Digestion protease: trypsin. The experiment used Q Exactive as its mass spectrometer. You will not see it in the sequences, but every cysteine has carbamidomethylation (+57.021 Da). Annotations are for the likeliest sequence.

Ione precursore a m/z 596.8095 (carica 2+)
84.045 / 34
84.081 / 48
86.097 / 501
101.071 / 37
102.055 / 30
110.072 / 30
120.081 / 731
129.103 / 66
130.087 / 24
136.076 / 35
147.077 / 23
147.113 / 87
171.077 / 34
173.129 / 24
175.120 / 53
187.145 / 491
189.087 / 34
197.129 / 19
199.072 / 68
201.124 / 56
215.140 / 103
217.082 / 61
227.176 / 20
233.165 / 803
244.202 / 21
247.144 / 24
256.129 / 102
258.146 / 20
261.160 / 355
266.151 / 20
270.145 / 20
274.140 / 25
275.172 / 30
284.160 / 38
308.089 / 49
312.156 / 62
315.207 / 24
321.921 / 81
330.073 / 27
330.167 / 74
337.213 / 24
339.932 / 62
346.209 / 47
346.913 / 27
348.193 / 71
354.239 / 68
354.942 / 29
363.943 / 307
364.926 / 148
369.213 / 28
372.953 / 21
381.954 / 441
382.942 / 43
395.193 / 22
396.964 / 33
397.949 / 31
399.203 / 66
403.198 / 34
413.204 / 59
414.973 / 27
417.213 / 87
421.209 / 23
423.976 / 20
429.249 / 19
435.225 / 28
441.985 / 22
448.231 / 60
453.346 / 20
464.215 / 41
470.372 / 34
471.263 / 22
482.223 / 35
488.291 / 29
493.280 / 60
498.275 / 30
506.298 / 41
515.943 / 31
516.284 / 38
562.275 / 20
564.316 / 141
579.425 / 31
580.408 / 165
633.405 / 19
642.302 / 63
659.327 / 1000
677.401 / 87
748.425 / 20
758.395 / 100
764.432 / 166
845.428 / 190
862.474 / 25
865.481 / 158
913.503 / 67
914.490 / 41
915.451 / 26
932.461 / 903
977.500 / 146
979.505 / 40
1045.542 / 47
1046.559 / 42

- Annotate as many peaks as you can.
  {"86.097": "Imm-L/I", "120.081": "Imm-F", "173.129": "internal LS-28", "175.120": "y1", "197.129": "internal VP", "201.124": "internal LS", "233.165": "a2", "256.129": "internal SSV-18", "261.160": "b2", "266.151": "internal SVP-18", "274.140": "internal SSV", "284.160": "internal SVP", "330.167": "y5^2", "348.193": "b3", "417.213": "b4-18", "435.225": "b4", "448.231": "y3", "516.284": "b5-18", "562.275": "y4", "642.302": "y5-17", "659.327": "y5", "758.395": "y6", "845.428": "y7", "932.461": "y8", "1045.542": "y9"}

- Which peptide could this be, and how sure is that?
  FLSSVPNSWR
Confidence: 0.99

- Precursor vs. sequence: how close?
  Calculated m/z 596.8091 implies an error of +0.7 ppm.